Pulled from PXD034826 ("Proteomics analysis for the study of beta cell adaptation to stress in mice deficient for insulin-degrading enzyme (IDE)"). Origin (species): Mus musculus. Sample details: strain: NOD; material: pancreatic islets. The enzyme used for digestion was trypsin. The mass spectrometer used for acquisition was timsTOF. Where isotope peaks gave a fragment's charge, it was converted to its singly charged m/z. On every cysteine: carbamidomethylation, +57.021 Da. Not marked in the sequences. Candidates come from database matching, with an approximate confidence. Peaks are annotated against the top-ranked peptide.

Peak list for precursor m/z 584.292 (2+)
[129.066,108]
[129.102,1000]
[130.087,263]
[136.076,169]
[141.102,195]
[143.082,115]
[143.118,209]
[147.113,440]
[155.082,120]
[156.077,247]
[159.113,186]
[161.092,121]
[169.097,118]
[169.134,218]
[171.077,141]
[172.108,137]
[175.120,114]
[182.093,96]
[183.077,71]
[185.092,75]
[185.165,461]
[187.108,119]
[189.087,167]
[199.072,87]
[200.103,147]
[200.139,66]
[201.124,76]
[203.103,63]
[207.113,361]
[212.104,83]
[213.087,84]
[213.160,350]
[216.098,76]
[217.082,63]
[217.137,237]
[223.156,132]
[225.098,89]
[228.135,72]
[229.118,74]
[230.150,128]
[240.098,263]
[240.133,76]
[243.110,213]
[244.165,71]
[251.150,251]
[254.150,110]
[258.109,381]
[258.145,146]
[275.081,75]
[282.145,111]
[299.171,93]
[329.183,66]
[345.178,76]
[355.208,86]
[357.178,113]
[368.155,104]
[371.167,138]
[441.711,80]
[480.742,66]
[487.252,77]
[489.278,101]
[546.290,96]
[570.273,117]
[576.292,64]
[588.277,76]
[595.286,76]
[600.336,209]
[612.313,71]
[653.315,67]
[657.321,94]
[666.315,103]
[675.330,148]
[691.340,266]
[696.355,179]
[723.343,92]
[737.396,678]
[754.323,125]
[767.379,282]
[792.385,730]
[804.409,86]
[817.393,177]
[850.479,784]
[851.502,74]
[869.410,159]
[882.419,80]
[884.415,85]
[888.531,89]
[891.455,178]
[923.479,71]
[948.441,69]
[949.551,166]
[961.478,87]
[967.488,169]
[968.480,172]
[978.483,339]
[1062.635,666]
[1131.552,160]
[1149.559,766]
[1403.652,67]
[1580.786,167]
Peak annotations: y(1) +H 156.077; y(2) +S 243.110; y(3) +Q 371.167; y(5) +QI 612.313; y(7) +EQ 869.410; y(8) +V 968.480; b(2) +QA 200.103; b(3) +V 299.171; y(2)-H2O 225.098; y(5)-NH3 595.286; y(6)-NH3 723.343; b(2)-H2O 182.093; b(2)-NH3 183.077; b(3)-NH3 282.145; b(6)-H2O 666.315; a(2) 172.108
Putative peptide: QAVEQQIQSH, probable
PTMs: none; Matched intensity: 11%; Bond coverage: 6 of 9; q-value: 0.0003; Taxon: Mus musculus; Neutral mass: 1166.569 Da; Cleavage: one end was not made by the enzyme; Order not shown by the fragments: Q1-A2, E4-Q5, Q6-I7